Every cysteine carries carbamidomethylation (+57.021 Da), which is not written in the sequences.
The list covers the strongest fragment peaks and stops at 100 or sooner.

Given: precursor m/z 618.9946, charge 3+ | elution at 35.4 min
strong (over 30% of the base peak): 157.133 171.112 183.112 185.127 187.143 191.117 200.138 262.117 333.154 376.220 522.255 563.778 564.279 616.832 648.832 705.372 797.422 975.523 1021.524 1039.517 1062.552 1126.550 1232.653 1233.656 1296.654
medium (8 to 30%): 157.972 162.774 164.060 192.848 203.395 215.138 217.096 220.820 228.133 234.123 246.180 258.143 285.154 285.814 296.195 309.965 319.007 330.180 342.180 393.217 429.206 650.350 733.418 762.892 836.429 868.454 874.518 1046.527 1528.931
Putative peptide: IAFNLGLSGNAFKEM(+15.99)VK (confident, 99%)
Mods: oxidation on M15
Molecular formula: C84H135N21O24S
Bonds covered: 11 of 16
Source protein: Succinate--CoA ligase [ADP-forming] subunit beta (sucC, A5FHX8)
Residues: 172-188
Protein's organism: Flavobacterium johnsoniae
Observed mass: 1853.962 Da
Order not fixed by the main ion series: I1-A2, F3-N4, G6-L7, G9-N10, V16-K17
Ions assigned: a2 = 157.13, LG internal = 171.11, b2 = 185.13, NL-CO internal = 200.14, NL internal = 228.13, FN-CO internal = 234.12, y2 = 246.18, KE internal = 258.14, FN internal = 262.12, NLG internal = 285.15, AFN internal = 333.15, y3 = 393.22, b4-NH3 = 429.21, y4 = 522.26, y10++ = 563.78, y10++ isotope = 564.28, y12-CH4SO++ = 616.83, y12++ = 648.83, y5 = 650.35, y13++ = 705.37, y6-CH4SO = 733.42, y6 = 797.42, y7 = 868.45, y9-CH4SO = 975.52, y9 = 1039.52, y10-CH4SO = 1062.55, y10 = 1126.55, y12-CH4SO = 1232.65, y12-CH4SO isotope = 1233.66, y12 = 1296.65

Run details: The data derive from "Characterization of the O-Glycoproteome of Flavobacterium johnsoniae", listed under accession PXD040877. Sample: Flavobacterium johnsoniae UW101. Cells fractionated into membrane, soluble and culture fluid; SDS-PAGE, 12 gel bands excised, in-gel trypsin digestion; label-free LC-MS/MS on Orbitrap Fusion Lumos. The sample: strain: UW101; material: soluble fraction; extract: SDS-PAGE gel bands, trypsin digest. Peptides were produced with trypsin as the protease. Spectra were acquired on Orbitrap Fusion Lumos.